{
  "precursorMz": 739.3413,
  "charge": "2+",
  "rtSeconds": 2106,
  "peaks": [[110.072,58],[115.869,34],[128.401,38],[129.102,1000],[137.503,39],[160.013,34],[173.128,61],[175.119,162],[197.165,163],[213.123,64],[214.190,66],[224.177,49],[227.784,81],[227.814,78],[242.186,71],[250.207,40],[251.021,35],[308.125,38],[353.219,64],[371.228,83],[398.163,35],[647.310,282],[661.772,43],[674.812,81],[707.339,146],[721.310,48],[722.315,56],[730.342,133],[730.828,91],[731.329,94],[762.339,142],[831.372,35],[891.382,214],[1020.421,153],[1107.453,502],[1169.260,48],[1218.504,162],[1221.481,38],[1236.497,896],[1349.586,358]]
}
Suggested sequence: KIESEEDTNQER
Reliability: 99%
Molecular formula: C58H96N18O27 | Explained intensity: 58% | Bonds covered: 8 of 11 | Source protein: Golgi phosphoprotein 3-like (Golph3l, Q8R088) | Residues whose order the peaks leave open: T8-E11
Annotated peaks: y1 = 175.12; a2 = 214.19; b2-H2O = 224.18; b2 = 242.19; b3-H2O = 353.22; b3 = 371.23; y5 = 647.31; precursor-H2O++ = 730.34; precursor-NH3++ = 730.83; precursor-NH3++ 13C = 731.33; y6 = 762.34; b7 = 831.37; y7 = 891.38; y8 = 1020.42; y9 = 1107.45; y10 = 1236.50; y11 = 1349.59

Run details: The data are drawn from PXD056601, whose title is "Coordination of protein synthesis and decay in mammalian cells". The sample was prepared from Mus musculus. FASP digestion (TCEP reduction, iodoacetamide alkylation, trypsin/LysC), C18 StageTip desalting; nanoLC on 50 cm C18 column, 150 min gradient, Orbitrap Exploris 480, data-dependent HCD acquisition, label-free quantification. Peptides were produced with trypsin as the protease. The measurements used Orbitrap Exploris 480 as the mass spectrometer and HCD for fragmentation.